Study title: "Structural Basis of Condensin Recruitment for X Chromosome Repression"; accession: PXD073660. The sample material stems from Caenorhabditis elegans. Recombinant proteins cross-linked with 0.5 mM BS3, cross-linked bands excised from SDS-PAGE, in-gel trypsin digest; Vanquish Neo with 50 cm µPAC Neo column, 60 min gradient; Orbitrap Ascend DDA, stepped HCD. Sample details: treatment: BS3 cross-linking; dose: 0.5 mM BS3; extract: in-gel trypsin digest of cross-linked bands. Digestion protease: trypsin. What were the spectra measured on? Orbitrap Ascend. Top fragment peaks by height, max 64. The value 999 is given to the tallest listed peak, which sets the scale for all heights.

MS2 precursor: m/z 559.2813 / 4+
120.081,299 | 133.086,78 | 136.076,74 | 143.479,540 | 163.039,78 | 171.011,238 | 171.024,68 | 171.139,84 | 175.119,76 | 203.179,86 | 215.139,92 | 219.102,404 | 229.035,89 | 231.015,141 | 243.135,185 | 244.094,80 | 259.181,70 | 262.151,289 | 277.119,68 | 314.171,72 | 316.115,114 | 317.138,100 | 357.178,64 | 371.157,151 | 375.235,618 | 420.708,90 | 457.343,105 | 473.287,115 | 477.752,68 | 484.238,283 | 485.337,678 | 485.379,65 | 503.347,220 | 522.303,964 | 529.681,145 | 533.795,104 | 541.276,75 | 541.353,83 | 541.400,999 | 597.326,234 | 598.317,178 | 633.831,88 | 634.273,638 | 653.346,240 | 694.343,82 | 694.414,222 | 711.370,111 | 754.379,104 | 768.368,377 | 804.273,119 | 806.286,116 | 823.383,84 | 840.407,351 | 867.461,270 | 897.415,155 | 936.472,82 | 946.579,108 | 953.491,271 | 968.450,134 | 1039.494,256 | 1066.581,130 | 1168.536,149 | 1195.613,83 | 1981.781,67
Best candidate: PSADILNELIEAAEDMFISR (0.99)
Modified residues: none
Theoretical neutral mass: 2233.0936 Da
Share of listed intensity explained: 47%
Source protein: Condensin complex subunit 1 (dpy-28, Q9U2M1)
Species: Caenorhabditis elegans
Neutral mass: 2233.096 Da
Order not shown by the fragments: P1-D4
Identified fragments: y_4 522.303, y_3 375.235, y_6 768.368, b_8 840.407, imm(F) 120.081, y_2 262.151, b_5 484.238, b_9 953.491, y_9 1039.494, y_5 653.346, b_6 597.326, int EL 243.135, y_7 897.415, b_4 371.157, y_10 1168.536, y_8 968.450, b_10 1066.581, int AED 316.115, b_7 711.370, int EL-28 215.139, b_8-17 823.383, b_11 1195.613, b_7-17 694.343, b_9-17 936.472, int NE 244.094, y_1 175.119, int IEA 314.171, int LNE 357.178